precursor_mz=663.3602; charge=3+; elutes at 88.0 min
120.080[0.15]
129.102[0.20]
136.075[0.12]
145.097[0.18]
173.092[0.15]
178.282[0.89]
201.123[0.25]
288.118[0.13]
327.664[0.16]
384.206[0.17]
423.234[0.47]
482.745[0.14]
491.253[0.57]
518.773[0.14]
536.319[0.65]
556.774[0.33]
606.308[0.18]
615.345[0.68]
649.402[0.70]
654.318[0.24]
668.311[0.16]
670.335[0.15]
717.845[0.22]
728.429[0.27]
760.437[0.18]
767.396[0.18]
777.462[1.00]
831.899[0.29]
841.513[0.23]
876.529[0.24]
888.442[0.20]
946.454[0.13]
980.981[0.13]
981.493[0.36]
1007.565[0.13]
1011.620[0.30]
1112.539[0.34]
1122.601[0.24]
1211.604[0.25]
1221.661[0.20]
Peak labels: 120.080 is Imm-F | 288.118 is int. SAE | 327.664 is b6 2+ | 384.206 is b7 2+ | 423.234 is y3 | 491.253 is b9 2+ | 536.319 is y4 | 556.774 is b10 2+ | 606.308 is b11 2+ | 649.402 is y5 | 654.318 is b6 | 670.335 is b12 2+ | 760.437 is y6-NH3 | 767.396 is b7 | 777.462 is y6 | 876.529 is y7 | 981.493 is b9 | 1007.565 is y8 | 1112.539 is b10 | 1122.601 is y9 | 1211.604 is b11 | 1221.661 is y10
Best match: KSAEHTLVDMVQLLFTR (99%)
Modifications: none; Chemical formula: C88H146N24O26S; Calculated mass: 1987.0561 Da; Precursor error: +1.4 ppm; Explained intensity: 60%; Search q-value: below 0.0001; Taxon: Homo sapiens; Neutral mass: 1987.059 Da; Residues whose order the peaks leave open: K1-T6, F15-R17

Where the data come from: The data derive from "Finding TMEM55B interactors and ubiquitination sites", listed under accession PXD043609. Sample: Homo sapiens. Sample details: strain: U2OS; material: cells; genotype: overexpression of TMEM55B-GFP; extract: GFP immunoprecipitation, gel bands. Proteins were cut into peptides with trypsin. How were the spectra acquired? On Orbitrap Fusion Lumos, using HCD.